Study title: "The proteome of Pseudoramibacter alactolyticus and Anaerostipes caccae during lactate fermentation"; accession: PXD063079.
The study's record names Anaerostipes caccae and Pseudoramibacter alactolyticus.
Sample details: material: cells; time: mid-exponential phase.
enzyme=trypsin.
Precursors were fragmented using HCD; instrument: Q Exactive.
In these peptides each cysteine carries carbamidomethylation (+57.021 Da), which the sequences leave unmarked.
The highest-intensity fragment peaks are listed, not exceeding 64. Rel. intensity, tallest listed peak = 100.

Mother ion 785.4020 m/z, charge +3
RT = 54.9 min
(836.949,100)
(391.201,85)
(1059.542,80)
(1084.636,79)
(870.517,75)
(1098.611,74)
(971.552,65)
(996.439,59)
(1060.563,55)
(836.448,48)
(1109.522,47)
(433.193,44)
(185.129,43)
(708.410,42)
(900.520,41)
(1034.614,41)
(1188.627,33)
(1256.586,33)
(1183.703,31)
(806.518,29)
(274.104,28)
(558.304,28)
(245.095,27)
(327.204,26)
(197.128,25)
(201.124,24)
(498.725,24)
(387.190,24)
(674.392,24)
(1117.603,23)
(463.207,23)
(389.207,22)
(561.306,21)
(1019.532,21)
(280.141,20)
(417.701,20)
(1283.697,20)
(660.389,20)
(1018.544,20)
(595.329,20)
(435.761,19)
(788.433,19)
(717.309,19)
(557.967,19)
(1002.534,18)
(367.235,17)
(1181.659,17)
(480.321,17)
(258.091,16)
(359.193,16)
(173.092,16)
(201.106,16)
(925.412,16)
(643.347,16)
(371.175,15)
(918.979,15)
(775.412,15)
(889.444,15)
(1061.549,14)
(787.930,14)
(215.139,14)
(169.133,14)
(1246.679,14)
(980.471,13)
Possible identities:
1) AAHLPGM(ox)CAALFPMPVIGIPM(ox)K 0.90
Molecular formula: C106H172N26O26S4; Calculated monoisotopic mass: 2353.1819 Da; Precursor error: +1.0 ppm; Protein: N5-carboxyaminoimidazole ribonucleotide mutase (purE, B0MGQ1); Neutral mass: 2353.184 Da; Order not shown by the fragments: A1-H3, L4-A9, P13-M14, P15-V16, G18-I19, P20-K22
Annotation: 280.141 [b3], 327.204 [y3-CH4SO], 367.235 [internal PVIG], 391.201 [y3], 435.761 [y8(2+)], 463.207 [b9(2+)], 480.321 [internal PVIGI], 498.725 [b10(2+)], 561.306 [y5], 595.329 [internal PMPVIG], 674.392 [y6], 806.518 [y8-CH4SO], 870.517 [y8], 925.412 [b9], 996.439 [b10], 1034.614 [y10-CH4SO], 1098.611 [y10], 1109.522 [b11], 1256.586 [b12]
Looks chimeric with: GTDIVLADGVAALGGLK (2+, m/z 785.45): 274.104 [b3], 387.190 [b4], 900.520 [y10], 971.552 [y11], 1084.636 [y12], 1183.703 [y13]